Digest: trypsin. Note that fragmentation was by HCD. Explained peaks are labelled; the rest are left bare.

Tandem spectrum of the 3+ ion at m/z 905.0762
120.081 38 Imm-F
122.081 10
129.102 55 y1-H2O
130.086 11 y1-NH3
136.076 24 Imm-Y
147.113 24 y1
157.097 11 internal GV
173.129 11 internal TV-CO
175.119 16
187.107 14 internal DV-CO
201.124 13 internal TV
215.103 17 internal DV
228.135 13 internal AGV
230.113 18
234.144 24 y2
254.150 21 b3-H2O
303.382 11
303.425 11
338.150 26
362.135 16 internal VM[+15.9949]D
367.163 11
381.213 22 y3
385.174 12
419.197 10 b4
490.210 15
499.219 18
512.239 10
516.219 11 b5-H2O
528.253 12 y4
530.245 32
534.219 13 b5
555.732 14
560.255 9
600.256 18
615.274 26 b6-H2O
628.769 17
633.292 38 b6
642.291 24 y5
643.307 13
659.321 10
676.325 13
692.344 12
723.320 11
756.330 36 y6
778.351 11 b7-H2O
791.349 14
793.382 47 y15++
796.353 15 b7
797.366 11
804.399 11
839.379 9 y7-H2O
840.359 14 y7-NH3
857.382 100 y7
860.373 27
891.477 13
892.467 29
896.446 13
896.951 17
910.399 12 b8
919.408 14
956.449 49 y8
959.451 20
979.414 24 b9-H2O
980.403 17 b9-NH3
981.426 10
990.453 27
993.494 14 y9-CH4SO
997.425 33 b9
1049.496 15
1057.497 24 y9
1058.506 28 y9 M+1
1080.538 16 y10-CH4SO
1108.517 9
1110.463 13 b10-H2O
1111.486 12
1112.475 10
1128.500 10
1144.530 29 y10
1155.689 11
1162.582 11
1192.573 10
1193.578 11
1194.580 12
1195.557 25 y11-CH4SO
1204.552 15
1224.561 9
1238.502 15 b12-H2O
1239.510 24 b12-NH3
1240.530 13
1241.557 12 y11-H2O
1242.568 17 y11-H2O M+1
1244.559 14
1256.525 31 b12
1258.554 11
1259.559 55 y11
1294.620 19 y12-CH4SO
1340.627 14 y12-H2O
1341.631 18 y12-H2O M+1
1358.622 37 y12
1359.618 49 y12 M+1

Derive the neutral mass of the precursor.
With 1.00728 as the proton mass, (m/z − 1.00728) × 3 = 2712.207 Da.

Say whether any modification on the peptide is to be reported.
Affirmative: oxidation on M4 and oxidation on M22.

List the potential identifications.
1. ATVM[+15.9949]DVYNSMAGVVDSTVTNNM[+15.9949]FSK: secure, 99%

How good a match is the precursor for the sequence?
The m/z calculates to 905.0766, so the error is -0.5 ppm.